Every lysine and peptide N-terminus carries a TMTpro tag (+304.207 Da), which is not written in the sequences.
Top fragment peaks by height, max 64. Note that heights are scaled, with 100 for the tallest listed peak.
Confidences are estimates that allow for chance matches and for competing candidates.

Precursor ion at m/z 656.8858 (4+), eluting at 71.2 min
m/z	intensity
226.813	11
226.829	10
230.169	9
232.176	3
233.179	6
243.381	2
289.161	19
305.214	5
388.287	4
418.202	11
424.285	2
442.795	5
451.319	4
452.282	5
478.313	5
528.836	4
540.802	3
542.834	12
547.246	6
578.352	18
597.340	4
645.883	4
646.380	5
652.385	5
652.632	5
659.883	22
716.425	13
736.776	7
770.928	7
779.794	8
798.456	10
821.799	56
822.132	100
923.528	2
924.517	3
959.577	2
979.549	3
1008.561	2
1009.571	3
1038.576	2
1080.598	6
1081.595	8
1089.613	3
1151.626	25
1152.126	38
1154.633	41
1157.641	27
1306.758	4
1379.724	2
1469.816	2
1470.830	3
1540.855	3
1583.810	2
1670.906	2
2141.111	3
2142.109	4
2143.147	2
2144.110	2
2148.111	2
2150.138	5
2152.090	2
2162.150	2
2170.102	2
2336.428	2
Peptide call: FKAEAYILTKEEGGR - confident, 99%
PTMs: only the fixed ones | Formula: C101[13C]21H197N23[15N]6O33 | Monoisotopic mass: 2623.5155 Da | Bonds covered: 13 of 14 | Protein: Elongation factor Tu (tuf, Q6MJ00) | Location: 307-321 | Protein's organism: Bdellovibrio bacteriovorus
Identified fragments:
y(3): 289.161
intact tag: 305.214
y(4): 418.202
a(1): 424.285
b(2)++: 442.795
b(1): 452.282
b(3)++: 478.313
y(7)++: 540.802
b(4)++: 542.834
y(5): 547.246
b(5)++: 578.352
y(8)++: 597.340
parent-H2O++++: 652.385
parent-NH3++++: 652.632
b(6)++: 659.883
b(7)++: 716.425
y(11)++: 770.928
b(13)+++: 798.456
y(6): 979.549
y(7): 1080.598
y(7) isotope: 1081.595
y(9): 1306.758
y(10): 1469.816
y(10) isotope: 1470.830
y(11): 1540.855

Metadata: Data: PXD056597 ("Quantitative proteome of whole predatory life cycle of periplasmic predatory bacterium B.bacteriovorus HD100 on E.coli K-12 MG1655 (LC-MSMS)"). The biological material was derived from Bdellovibrio bacteriovorus HD100. Digest: trypsin. Spectra from Orbitrap Fusion Lumos.